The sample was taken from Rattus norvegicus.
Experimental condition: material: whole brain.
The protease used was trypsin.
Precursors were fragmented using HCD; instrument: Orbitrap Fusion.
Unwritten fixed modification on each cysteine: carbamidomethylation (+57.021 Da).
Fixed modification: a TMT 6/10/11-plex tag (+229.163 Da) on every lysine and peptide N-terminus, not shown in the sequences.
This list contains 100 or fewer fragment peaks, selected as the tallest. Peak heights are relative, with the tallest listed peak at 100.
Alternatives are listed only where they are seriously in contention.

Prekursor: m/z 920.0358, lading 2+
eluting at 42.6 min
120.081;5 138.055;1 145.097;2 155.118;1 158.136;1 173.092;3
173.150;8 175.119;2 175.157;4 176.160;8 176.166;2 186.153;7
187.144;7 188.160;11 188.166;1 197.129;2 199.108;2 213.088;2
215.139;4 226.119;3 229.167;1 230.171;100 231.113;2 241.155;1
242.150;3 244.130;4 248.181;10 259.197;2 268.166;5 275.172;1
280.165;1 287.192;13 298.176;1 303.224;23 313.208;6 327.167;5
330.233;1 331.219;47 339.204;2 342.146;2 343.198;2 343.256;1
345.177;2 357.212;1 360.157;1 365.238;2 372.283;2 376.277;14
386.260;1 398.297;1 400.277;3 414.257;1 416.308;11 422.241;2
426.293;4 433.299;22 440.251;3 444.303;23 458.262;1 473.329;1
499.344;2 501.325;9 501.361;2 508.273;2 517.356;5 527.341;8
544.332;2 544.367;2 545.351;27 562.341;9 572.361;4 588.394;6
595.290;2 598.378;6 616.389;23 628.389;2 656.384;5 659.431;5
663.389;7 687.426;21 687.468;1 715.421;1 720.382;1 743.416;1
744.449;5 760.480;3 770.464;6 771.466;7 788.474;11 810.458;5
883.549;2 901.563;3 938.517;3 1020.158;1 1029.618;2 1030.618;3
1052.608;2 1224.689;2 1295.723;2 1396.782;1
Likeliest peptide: TITAATLQFTEGK
Conf.: very high
Theoretical neutral mass: 1838.0555 Da
Measured neutral mass: 1838.057 Da
Marked peaks:
230.171  cleaved tag
331.219  b1+
545.351  b3+
616.389  b4+
444.303  b2+
303.224  a1+
433.299  y2+
687.426  b5+
376.277  y1+
416.308  a2+
788.474  b6+
562.341  y3+
527.341  b3-H2O+
187.144  internal-IT-CO
663.389  y4+
770.464  b6-H2O+
598.378  b4-H2O+
588.394  a4+
517.356  a3+
810.458  y5+
659.431  a5+
120.081  immonium F
426.293  b2-H2O+
215.139  internal-IT
244.130  internal-TAA
242.150  internal-LQ
173.092  internal-TA
901.563  b7+
938.517  y6+
760.480  a6+
226.119  internal-TAA-H2O
1030.618  b8+ M+1
1029.618  b8+
345.177  internal-TAAT
343.198  internal-TLQ
197.129  internal-IT-H2O
145.097  internal-TA-CO
883.549  b7-H2O+
544.332  y3-H2O+
357.212  internal-ITAA